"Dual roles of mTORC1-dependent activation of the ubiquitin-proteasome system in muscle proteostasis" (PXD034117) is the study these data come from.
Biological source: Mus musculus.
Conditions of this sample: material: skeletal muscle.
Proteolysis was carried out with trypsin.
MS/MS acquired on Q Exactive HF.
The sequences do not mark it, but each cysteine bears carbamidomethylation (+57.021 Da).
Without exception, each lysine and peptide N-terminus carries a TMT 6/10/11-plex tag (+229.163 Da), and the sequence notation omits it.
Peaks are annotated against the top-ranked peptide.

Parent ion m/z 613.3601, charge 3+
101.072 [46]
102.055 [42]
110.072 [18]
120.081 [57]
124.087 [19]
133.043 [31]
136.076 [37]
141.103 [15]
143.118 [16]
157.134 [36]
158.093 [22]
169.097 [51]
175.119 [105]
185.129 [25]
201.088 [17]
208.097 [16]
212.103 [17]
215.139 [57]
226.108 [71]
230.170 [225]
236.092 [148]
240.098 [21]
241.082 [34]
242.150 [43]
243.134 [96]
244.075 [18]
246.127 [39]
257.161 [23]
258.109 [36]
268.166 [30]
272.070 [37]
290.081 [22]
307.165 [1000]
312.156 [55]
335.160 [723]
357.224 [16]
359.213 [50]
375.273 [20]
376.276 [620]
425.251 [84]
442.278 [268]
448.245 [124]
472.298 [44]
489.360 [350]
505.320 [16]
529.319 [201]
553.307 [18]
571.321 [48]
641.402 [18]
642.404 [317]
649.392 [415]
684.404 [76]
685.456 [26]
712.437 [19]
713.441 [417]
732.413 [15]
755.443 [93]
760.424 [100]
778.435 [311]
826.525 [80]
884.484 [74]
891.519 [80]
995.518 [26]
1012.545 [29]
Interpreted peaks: imm. Q = 101.072; imm. E = 102.055; y1-NH3 = 158.093; y1 = 175.119; intact tag = 230.170; int(GLA) = 242.150; y2-NH3 = 257.161; int(PAV) = 268.166; b1 = 359.213; y4-NH3 = 425.251; y4 = 442.278; b2 = 472.298; b3 = 529.319; y5-H2O = 553.307; y5 = 571.321; b4 = 642.404; y6 = 684.404; b5 = 713.441; y7 = 755.443; b6 = 826.525; y8 = 884.484; y9-NH3 = 995.518; y9 = 1012.545
Candidates:
1) ELGLALQEALEPAVR | 99%
Chemical formula: C79[13C]4H141N20[15N]O25
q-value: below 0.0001
Source protein: Exosome complex component MTR3 (Exosc6, Q8BTW3)
Location: 122-136
Measured neutral mass: 1837.058 Da